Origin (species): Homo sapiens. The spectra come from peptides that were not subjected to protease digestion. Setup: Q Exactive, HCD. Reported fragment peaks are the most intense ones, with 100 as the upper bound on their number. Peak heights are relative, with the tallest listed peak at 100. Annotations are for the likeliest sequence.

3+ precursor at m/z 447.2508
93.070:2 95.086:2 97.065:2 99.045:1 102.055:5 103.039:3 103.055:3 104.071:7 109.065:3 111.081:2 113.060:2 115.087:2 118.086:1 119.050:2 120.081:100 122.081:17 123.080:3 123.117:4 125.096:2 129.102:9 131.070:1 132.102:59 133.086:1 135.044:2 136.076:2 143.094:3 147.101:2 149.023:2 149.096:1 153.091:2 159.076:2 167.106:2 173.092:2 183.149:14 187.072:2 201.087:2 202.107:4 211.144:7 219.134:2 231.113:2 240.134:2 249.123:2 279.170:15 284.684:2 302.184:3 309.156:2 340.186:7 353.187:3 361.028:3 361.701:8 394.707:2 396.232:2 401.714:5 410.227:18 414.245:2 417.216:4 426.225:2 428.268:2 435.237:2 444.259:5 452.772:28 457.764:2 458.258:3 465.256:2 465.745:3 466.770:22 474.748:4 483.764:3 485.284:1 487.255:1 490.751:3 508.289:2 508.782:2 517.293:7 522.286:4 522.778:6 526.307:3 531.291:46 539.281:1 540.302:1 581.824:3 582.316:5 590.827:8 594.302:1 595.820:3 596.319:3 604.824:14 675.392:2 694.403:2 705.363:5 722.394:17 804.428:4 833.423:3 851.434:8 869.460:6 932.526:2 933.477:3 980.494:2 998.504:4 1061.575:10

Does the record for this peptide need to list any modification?
Negative.

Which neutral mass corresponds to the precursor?
The calculation (m/z − 1.00728) × 3 returns 1338.731 Da.

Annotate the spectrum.
132.102 y1 +L
279.170 y2 +F
414.245 b3 +KER
722.394 b6 +PPN
361.701 b6^2+
410.227 b7^2+ +P
932.526 b8 +I
466.770 b8^2+
1061.575 b9 +E
531.291 b9^2+
604.824 b10^2+ +F
240.134 b2-18
396.232 b3-18
705.363 b6-17
353.187 b6-17^2+
401.714 b7-17^2+
457.764 b8-18^2+
458.258 b8-17^2+
522.286 b9-18^2+
522.778 b9-17^2+
595.820 b10-18^2+
694.403 a6
183.149 int. PI-28
211.144 int. PI
309.156 int. PPN
340.186 int. PIE
465.256 int. RPPN
487.255 int. PIEF
102.055 immonium E
120.081 immonium F
596.319 b10-18^2+ iso1

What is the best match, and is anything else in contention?
1) KERPPNPIEFL - secure, 99%

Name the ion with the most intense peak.
At m/z 120.081 the ion is immonium F, which denotes the immonium ion of phenylalanine.

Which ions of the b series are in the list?
b3, b6, b7, b8, b9 and b10.

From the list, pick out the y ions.
y1 and y2.